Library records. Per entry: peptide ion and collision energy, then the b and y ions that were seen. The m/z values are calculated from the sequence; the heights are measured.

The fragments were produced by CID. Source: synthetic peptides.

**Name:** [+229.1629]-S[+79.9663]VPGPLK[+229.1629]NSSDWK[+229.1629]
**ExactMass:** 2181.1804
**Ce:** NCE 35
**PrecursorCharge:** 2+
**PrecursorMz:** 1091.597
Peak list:
376.276 = 13 (y1)
397.169 = 4 (b1)
562.355 = 100 (y2)
650.311 = 6 (b4)
661.877 = 2 (y7^2)
677.382 = 5 (y3)
709.894 = 3 (b9^2)
718.419 = 1 (y8^2)
747.364 = 2 (b5)
753.410 = 2 (b10^2)
764.414 = 7 (y4)
766.945 = 4 (y9^2)
795.456 = 2 (y10^2)
810.924 = 6 (b11^2)
843.983 = 71 (y11^2)
851.446 = 8 (y5)
860.448 = 3 (b6)
893.517 = 45 (y12^2)
903.963 = 56 (b12^2)
965.489 = 19 (y6)
1217.706 = 3 (b7)
1322.747 = 6 (y7)
1331.749 = 2 (b8)
1435.831 = 1 (y8)
1505.813 = 2 (b10)
1532.884 = 6 (y9)
1589.905 = 3 (y10)
1620.840 = 32 (b11)
1686.958 = 54 (y11)
1786.026 = 6 (y12)
1806.919 = 2 (b12)

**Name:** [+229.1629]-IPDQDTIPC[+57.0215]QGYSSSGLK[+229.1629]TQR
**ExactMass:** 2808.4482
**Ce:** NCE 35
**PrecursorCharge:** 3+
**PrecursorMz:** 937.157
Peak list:
343.254 = 16 (b1)
404.225 = 2 (y3)
553.330 = 1 (y8^2)
555.334 = 18 (b3)
596.846 = 2 (y9^2)
683.393 = 2 (b4)
706.888 = 5 (y11^2)
761.483 = 3 (y4)
770.918 = 3 (y12^2)
798.419 = 15 (b5)
850.933 = 2 (y13^2)
899.467 = 100 (b6)
956.001 = 3 (y15^2)
1006.525 = 34 (y16^2)
1012.551 = 19 (b7)
1018.621 = 3 (y7)
1064.039 = 4 (y17^2)
1105.653 = 4 (y8)
1128.068 = 35 (y18^2)
1185.582 = 3 (y19^2)
1192.685 = 5 (y9)
1203.622 = 2 (b18^2)
1234.108 = 56 (y20^2)
1269.635 = 2 (b9)
1318.176 = 5 (b20^2)
1355.748 = 2 (y10)
1412.770 = 4 (y11)
1540.828 = 2 (y12)
1700.859 = 1 (y13)
1797.911 = 18 (y14)

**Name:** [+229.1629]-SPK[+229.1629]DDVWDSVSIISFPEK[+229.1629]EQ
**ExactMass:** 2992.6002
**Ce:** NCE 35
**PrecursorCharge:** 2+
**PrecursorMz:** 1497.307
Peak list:
633.377 = 14 (y3)
753.424 = 2 (y11^2)
762.419 = 3 (y4)
771.513 = 4 (b3)
837.941 = 3 (b11^2)
859.472 = 68 (y5)
886.540 = 39 (b4)
947.493 = 2 (y14^2)
951.025 = 2 (b13^2)
994.541 = 1 (b14^2)
997.028 = 2 (y15^2)
1001.567 = 48 (b5)
1006.541 = 22 (y6)
1068.075 = 1 (b15^2)
1093.573 = 62 (y7)
1100.635 = 15 (b6)
1116.601 = 2 (b16^2)
1206.657 = 37 (y8)
1286.714 = 8 (b7)
1290.683 = 4 (y18^2)
1319.741 = 9 (y9)
1339.210 = 32 (y19^2)
1359.751 = 19 (b18^2)
1401.741 = 100 (b8)
1406.773 = 23 (y10)
1424.273 = 49 (b19^2)
1505.841 = 1 (y11)
1587.842 = 12 (b10)
1592.873 = 63 (y12)
1674.874 = 5 (b11)
1707.900 = 6 (y13)
1787.958 = 14 (b12)
1893.980 = 9 (y14)
1901.042 = 29 (b13)
1988.074 = 5 (b14)
1993.048 = 18 (y15)

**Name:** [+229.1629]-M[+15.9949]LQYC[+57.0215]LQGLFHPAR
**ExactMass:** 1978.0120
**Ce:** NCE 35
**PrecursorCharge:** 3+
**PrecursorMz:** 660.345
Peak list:
240.638 = 7 (y4^2)
246.156 = 4 (y2)
314.172 = 4 (y5^2)
343.209 = 63 (y3)
370.714 = 4 (y6^2)
377.206 = 26 (b1)
399.224 = 26 (y7^2)
463.254 = 19 (y8^2)
480.268 = 48 (y4)
490.290 = 22 (b2)
519.796 = 7 (y9^2)
599.811 = 19 (y10^2)
618.348 = 63 (b3)
627.336 = 82 (y5)
681.343 = 7 (y11^2)
740.420 = 19 (y6)
745.372 = 11 (y12^2)
781.412 = 37 (b4)
797.442 = 100 (y7)
801.914 = 22 (y13^2)
818.912 = 78 (b11^2)
867.439 = 7 (b12^2)
902.957 = 44 (b13^2)
925.500 = 48 (y8)
941.442 = 33 (b5)
1038.584 = 11 (y9)
1054.526 = 19 (b6)
1182.585 = 7 (b7)
1239.606 = 7 (b8)
1352.690 = 7 (b9)
1499.759 = 4 (b10)

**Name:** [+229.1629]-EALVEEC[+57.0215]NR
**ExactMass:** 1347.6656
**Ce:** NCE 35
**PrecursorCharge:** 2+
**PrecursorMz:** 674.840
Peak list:
289.162 = 5 (y2)
354.142 = 2 (y5^2)
359.213 = 55 (b1)
403.677 = 2 (y6^2)
430.250 = 49 (b2)
449.193 = 57 (y3)
543.334 = 87 (b3)
578.235 = 85 (y4)
642.402 = 83 (b4)
707.278 = 28 (y5)
771.445 = 100 (b5)
806.346 = 44 (y6)
900.488 = 70 (b6)
919.430 = 32 (y7)
990.467 = 59 (y8)
1060.518 = 13 (b7)
1174.561 = 18 (b8)

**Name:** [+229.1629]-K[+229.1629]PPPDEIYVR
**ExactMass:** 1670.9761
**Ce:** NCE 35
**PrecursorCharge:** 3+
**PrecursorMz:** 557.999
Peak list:
175.119 = 10 (y1)
274.187 = 1 (y2)
294.218 = 55 (b1^2)
342.744 = 9 (b2^2)
391.270 = 3 (b3^2)
437.251 = 4 (y3)
439.797 = 3 (b4^2)
446.232 = 8 (y7^2)
494.759 = 21 (y8^2)
497.310 = 100 (b5^2)
543.285 = 63 (y9^2)
550.335 = 14 (y4)
561.832 = 10 (b6^2)
587.428 = 62 (b1)
618.374 = 26 (b7^2)
679.377 = 40 (y5)
684.481 = 3 (b2)
699.905 = 25 (b8^2)
749.440 = 17 (b9^2)
794.404 = 5 (y6)
891.457 = 13 (y7)
988.510 = 8 (y8)
1085.563 = 36 (y9)

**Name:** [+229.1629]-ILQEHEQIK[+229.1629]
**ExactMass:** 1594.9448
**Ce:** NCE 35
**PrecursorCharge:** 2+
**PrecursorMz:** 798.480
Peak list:
343.254 = 43 (b1)
376.276 = 100 (y1)
425.753 = 4 (b5^2)
442.264 = 6 (y5^2)
456.338 = 41 (b2)
489.360 = 34 (y2)
490.274 = 6 (b6^2)
506.785 = 4 (y6^2)
554.303 = 16 (b7^2)
570.814 = 13 (y7^2)
584.397 = 55 (b3)
610.845 = 9 (b8^2)
617.418 = 73 (y3)
627.356 = 34 (y8^2)
713.440 = 90 (b4)
746.461 = 47 (y4)
850.498 = 49 (b5)
883.520 = 94 (y5)
979.541 = 60 (b6)
1012.562 = 52 (y6)
1107.600 = 45 (b7)
1140.621 = 51 (y7)
1220.684 = 69 (b8)
1253.705 = 88 (y8)

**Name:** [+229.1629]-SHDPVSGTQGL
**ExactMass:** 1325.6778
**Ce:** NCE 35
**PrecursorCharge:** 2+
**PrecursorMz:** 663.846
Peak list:
317.202 = 6 (b1)
383.208 = 9 (b5^2)
418.230 = 8 (y4)
426.724 = 4 (b6^2)
454.261 = 7 (b2)
455.235 = 8 (b7^2)
475.251 = 4 (y5)
505.749 = 13 (y10^2)
562.283 = 23 (y6)
569.288 = 100 (b3)
598.299 = 50 (b10^2)
758.404 = 29 (y8)
765.409 = 62 (b5)
852.441 = 16 (b6)
873.431 = 4 (y9)
909.463 = 9 (b7)
1010.490 = 15 (y10)

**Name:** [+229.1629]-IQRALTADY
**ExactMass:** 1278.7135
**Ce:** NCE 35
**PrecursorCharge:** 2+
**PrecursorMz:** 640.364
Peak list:
297.108 = 2 (y2)
343.254 = 1 (b1)
406.271 = 2 (b5^2)
456.795 = 3 (b6^2)
471.313 = 1 (b2)
492.314 = 6 (b7^2)
549.827 = 100 (b8^2)
811.535 = 2 (b5)
937.474 = 2 (y8)
983.620 = 1 (b7)

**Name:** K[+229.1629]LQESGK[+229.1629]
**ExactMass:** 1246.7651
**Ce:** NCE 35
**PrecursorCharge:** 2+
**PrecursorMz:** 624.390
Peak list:
325.190 = 1 (y4^2)
376.276 = 57 (y1)
389.219 = 2 (y5^2)
408.245 = 2 (b5^2)
433.297 = 35 (y2)
436.756 = 2 (b6^2)
471.349 = 32 (b2)
520.329 = 100 (y3)
599.408 = 49 (b3)
649.372 = 30 (y4)
728.450 = 68 (b4)
777.430 = 41 (y5)
815.482 = 16 (b5)
872.504 = 16 (b6)
890.514 = 44 (y6)